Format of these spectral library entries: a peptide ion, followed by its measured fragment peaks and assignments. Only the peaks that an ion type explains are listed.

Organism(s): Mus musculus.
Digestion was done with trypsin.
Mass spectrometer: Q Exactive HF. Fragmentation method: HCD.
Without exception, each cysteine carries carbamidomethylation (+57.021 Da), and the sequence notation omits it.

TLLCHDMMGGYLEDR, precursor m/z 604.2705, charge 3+
110.072=521 [immonium H] 136.076=621 [immonium Y] 158.093=138 [y1-NH3+] 175.119=787 [y1+] 187.144=1000 [a2+]
197.129=100 [b2-H2O+] 215.139=183 [b2+] 243.134=64 [internal-LE] 253.094=211 [internal-HD] 290.146=206 [y2+]
298.097=119 [internal-CH] 413.126=127 [internal-CHD] 419.189=152 [y3+] 526.209=143 [internal-LCHD] 532.274=317 [y4+]
695.336=59 [y5+] 740.340=97 [b6+] 752.358=127 [y6+] 809.379=349 [y7+] 940.421=166 [y8+]
1071.462=108 [y9+] 1186.485=130 [y10+]
How sure: very high, 99%

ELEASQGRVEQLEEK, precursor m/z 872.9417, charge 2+
129.103=632 [y1-H2O+] 130.087=542 [y1-NH3+] 147.113=510 [y1+] 201.087=115 [internal-EA] 215.139=1000 [a2+]
225.123=307 [b2-H2O+] 229.119=70 [internal-VE] 242.150=55 [internal-QL] 243.134=441 [b2+] 258.145=792 [y2-H2O+]
276.156=528 [y2+] 354.167=249 [b3-H2O+] 372.177=152 [b3+] 387.188=394 [y3-H2O+] 405.198=129 [y3+]
425.203=111 [b4-H2O+] 518.283=148 [y4+] 628.330=60 [y5-H2O+] 646.343=96 [y5+] 1081.523=76 [b10-H2O+]
1082.531=95 [b10-H2O+ 13C] 1087.574=77 [y9+] 1209.585=56 [b11-H2O+] 1227.593=174 [b11+] 1302.663=64 [y11+]
1340.680=74 [b12+] 1469.720=62 [b13+]
How sure: very high, 99%

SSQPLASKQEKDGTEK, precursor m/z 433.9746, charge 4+
129.103=1000 [y1-H2O+] 130.087=235 [y1-NH3+] 147.077=398 [a2+] 147.113=242 [y1+] 157.061=91 [b2-H2O+]
175.072=187 [b2+] 258.145=108 [y2-H2O+] 276.156=56 [y2+] 282.181=58 [internal-PLA] 285.120=61 [b3-H2O+]
416.215=76 [y4-H2O+] 477.589=61 [y13+++] 531.242=46 [y5-H2O+] 531.776=45 [y9++] 549.253=197 [y5+]
575.292=109 [y10++] 601.804=47 [y11-H2O++] 610.811=214 [y11++] 667.352=110 [y12++] 677.348=103 [y6+]
715.881=58 [y13++] 806.392=138 [y7+] 916.438=74 [y8-H2O+] 917.425=96 [y8-NH3+] 934.450=96 [y8+]
1149.576=48 [y10+]
How sure: very high, 99%

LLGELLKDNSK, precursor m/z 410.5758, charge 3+
129.103=1000 [y1-H2O+] 130.087=319 [y1-NH3+] 143.118=85 [internal-LG-CO] 147.113=362 [y1+] 159.077=439 [internal-GE-CO]
171.113=374 [internal-LG] 187.072=648 [internal-GE] 199.181=991 [a2+] 215.139=107 [internal-EL-CO] 216.135=144 [y2-H2O+]
227.176=139 [b2+] 234.145=230 [y2+] 242.186=114 [internal-LK] 243.134=102 [internal-EL] 300.156=879 [internal-LGE]
330.177=64 [y3-H2O+] 331.161=87 [y3-NH3+] 348.188=364 [y3+] 358.172=59 [internal-KDN] 385.245=100 [a4+]
413.240=136 [b4+] 445.204=99 [y4-H2O+] 446.189=119 [y4-NH3+] 463.215=681 [y4+] 470.297=61 [internal-LLKD]
471.256=60 [internal-LKDN] 502.274=157 [y9++] 558.817=72 [y10++] 573.300=160 [y5-H2O+] 574.280=118 [y5-NH3+]
591.310=810 [y5+] 686.384=105 [y6-H2O+] 687.369=59 [y6-NH3+] 704.395=711 [y6+] 817.479=353 [y7+]
946.522=61 [y8+] 1003.545=154 [y9+]
How sure: very high, 99%